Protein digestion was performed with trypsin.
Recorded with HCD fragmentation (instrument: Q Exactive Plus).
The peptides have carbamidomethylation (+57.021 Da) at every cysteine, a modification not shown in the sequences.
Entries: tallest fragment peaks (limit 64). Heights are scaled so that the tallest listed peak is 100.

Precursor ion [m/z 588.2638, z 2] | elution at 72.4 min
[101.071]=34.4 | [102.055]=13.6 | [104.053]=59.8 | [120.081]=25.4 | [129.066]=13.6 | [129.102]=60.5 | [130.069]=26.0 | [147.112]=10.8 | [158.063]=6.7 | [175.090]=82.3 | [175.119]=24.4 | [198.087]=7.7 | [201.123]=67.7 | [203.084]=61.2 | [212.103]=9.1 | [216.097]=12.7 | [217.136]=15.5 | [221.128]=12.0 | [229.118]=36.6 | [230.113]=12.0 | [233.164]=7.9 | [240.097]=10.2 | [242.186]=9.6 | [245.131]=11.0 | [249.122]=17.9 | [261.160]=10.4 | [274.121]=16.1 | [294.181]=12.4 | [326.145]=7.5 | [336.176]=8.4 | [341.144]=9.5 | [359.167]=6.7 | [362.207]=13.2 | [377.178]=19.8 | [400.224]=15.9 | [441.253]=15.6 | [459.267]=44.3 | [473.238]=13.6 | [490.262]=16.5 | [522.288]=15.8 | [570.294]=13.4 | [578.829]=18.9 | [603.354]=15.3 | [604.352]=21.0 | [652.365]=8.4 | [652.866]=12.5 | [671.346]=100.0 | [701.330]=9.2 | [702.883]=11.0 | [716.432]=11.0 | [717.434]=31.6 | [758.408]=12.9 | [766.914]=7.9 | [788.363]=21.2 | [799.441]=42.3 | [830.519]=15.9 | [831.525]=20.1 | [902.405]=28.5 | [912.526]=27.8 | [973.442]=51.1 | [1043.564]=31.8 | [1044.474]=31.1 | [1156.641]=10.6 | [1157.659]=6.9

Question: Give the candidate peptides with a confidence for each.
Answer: {"MAANSMEFFK": "99%"}

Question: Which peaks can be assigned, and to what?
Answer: y1 +K = 147.112; y2 +F = 294.181; y3 +F = 441.253; y4 +E = 570.294; y5 +M = 701.330; y6 +S = 788.363; y7 +N = 902.405; y8 +A = 973.442; y9 +A = 1044.474; b2 +MA = 203.084; b3 +A = 274.121; y1-H2O = 129.102; a2 = 175.090; immonium E = 102.055; immonium M = 104.053; immonium F = 120.081
Probable co-eluting peptide: AGSQLLILSDR/2 at m/z 586.84, with b2 = 129.066; y1 = 175.119; b3 = 216.097; y3 = 377.178; y4 = 490.262; y6 = 716.432